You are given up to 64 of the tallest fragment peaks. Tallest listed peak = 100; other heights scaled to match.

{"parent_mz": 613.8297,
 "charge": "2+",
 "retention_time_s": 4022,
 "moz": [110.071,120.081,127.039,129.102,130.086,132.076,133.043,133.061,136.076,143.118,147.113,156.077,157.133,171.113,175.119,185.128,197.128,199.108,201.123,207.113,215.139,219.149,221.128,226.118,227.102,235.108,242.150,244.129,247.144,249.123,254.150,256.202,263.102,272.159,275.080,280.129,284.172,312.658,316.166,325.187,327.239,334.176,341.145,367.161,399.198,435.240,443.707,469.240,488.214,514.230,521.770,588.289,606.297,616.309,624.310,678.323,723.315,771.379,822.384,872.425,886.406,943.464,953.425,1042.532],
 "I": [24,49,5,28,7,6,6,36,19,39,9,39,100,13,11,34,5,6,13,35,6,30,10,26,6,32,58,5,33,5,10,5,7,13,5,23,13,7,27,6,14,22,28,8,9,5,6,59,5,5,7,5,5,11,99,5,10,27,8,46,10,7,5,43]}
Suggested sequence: AIGITFPQDKH
Confidence: firm
Next best: none
Modified residues: none
Elemental formula: C56H87N15O16
Monoisotopic mass: 1225.6455 Da
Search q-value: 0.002
Protein: Trans-1,2-dihydrobenzene-1,2-diol dehydrogenase (DHDH, Q148L6)
Organism: Bos taurus
Residues whose order the peaks leave open: A1-I2, P7-Q8
Matched peaks: 156.077 y1; 284.172 y2; 399.198 y3; 624.310 y5; 312.658 y5 2+; 771.379 y6; 872.425 y7; 1042.532 y9; 521.770 y9 2+; 185.128 b2; 242.150 b3; 606.297 y5-H2O; 157.133 a2; 143.118 IG-CO internal; 171.113 IG internal; 197.128 IT-H2O internal; 215.139 IT internal; 221.128 TF-CO internal; 226.118 PQ internal; 244.129 DK internal; 249.123 TF internal; 254.150 GIT-H2O internal; 272.159 GIT internal; 341.145 PQD internal; 469.240 PQDK internal; 488.214 FPQD internal; 110.071 imm(H); 120.081 imm(F)

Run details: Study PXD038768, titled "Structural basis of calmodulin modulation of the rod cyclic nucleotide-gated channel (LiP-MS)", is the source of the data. organism=Bos taurus. The sample: material: rod outer segment membranes. Digestion protease: trypsin. Tandem mass spectra were obtained on Orbitrap Exploris 480 by means of HCD fragmentation.